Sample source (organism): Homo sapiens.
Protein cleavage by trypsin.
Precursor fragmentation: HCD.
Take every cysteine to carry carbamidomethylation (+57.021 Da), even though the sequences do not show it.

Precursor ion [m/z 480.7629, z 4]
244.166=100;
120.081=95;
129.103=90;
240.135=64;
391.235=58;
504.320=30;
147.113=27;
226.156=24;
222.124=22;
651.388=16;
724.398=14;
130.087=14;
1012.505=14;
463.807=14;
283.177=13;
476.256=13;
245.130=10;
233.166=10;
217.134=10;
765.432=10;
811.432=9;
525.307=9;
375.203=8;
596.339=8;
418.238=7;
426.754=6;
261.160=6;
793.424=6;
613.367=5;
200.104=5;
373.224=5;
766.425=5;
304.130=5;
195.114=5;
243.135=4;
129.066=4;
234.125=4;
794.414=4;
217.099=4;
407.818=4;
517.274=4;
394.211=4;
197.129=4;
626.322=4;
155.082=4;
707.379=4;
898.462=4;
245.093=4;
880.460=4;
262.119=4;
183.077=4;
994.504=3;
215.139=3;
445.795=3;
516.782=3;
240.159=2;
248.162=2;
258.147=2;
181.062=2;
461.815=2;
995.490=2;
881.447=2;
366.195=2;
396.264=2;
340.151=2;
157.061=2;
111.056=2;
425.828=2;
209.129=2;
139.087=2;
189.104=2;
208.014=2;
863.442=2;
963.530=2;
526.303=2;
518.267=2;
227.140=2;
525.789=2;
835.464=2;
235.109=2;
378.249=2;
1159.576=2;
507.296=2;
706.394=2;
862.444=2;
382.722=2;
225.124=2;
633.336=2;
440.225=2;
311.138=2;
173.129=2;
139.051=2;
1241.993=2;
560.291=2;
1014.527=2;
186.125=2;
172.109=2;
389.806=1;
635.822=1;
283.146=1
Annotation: imm. F 120.081, y1-H2O 129.103, y1-NH3 130.087, y1 147.113, internal PG 155.082, internal AQ-CO 172.109, internal GK 186.125, internal AQ 200.104, internal LE-CO 215.139, internal FP-CO 217.134, internal LE-H2O 225.124, y2-H2O 226.156, y2-NH3 227.140, internal FL-CO 233.166, internal NF-CO 234.125, b2-H2O 240.135, internal LE 243.135, y2 244.166, internal FP 245.130, b2 258.147, internal FL 261.160, internal NF 262.119, internal KPG 283.177, y3-H2O 373.224, internal NFL 375.203, b7-H2O(2+) 382.722, y3 391.235, b4-H2O 394.211, internal PGKL 396.264, b8-H2O(2+) 418.238, prec-H2O(4+) 476.256, y4 504.320, internal PGKLE 525.307, b10-H2O(2+) 525.789, internal PGKLEA 596.339, b12-H2O(2+) 626.322, y5 651.388, y6 765.432, b8-H2O 835.464, b9-H2O 963.530
Ranking:
* EKPGKLEAQSSNFLFPK 0.85
* none of these 0.15
Theoretical neutral mass: 1919.0153 Da | Error: +3.8 ppm | Cleavages seen: 7 of 16 | Protein match: Pro-interleukin-16 (IL16, Q14005) | Observed mass: 1919.022 Da | Residues the ladder does not order: E1-K2, P3-S11